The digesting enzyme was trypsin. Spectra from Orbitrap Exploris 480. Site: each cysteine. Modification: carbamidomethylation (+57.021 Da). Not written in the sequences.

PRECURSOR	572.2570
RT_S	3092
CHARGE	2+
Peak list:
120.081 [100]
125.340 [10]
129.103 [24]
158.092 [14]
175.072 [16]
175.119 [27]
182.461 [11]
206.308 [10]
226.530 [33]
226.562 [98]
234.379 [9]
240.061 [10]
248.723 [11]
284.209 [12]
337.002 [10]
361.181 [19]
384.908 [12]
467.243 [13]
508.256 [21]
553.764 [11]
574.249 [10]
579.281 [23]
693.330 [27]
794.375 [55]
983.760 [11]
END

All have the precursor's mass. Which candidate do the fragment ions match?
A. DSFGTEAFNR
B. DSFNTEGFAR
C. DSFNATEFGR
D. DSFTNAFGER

Option D, DSFTNAFGER.

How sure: 99%
Ion assignments:
175.119: y1 +R
361.181: y3 +GE
508.256: y4 +F
579.281: y5 +A
693.330: y6 +N
794.375: y7 +T
158.092: y1-NH3
175.072: a2
120.081: Imm-F